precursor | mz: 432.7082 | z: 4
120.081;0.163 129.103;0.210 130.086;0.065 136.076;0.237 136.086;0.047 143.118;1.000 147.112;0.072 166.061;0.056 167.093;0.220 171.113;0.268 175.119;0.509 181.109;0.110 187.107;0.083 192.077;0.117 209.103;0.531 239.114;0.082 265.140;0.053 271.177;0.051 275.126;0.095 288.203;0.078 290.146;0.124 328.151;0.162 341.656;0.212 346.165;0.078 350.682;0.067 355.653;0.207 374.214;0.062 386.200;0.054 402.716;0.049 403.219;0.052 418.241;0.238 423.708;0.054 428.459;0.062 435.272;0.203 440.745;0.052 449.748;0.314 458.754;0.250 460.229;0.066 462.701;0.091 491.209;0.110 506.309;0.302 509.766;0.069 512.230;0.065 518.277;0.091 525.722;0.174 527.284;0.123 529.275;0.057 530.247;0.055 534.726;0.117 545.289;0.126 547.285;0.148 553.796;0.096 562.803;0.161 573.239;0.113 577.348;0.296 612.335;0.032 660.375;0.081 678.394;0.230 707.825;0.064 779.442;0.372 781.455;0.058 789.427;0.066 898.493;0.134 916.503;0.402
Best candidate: H[+57.0215]SQYHVDGSLEKDR
Estimated confidence: 35%
Other possibilities: [+57.0215]-HSQYHVDGSLEKDR [30%]; HSQYH[+57.0215]VDGSLEKDR [5%]; another sequence or form [30%]
Positional isomers that this scan does not fully resolve.
Neutral mass: 1726.804 Da
Assigned peaks (best match): 136.076 is imm. Y | 167.093 is a1 | 175.119 is y1 | 265.140 is y4-H2O^2 | 290.146 is y2 | 355.653 is b5^2 | 402.716 is y7^2 | 418.241 is y3 | 428.459 is prec-NH3^4 | 460.229 is y8^2 | 462.701 is b7^2 | 491.209 is b8^2 | 509.766 is y9^2 | 525.722 is b9-H2O^2 | 529.275 is y4-H2O | 530.247 is y4-NH3 | 534.726 is b9^2 | 547.285 is y4 | 573.239 is b4 | 660.375 is y5

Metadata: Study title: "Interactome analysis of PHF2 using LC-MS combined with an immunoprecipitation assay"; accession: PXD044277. The sample under study is from Homo sapiens. Sample details: strain: HepG2; material: cells; genotype: overexpression of Flag/SBP-tagged PHF2; extract: anti-Flag affinity pull-down; treatment: bait: Flag/SBP-PHF2. Enzyme: trypsin. Instrument used: Q Exactive. Fragmentation used: HCD.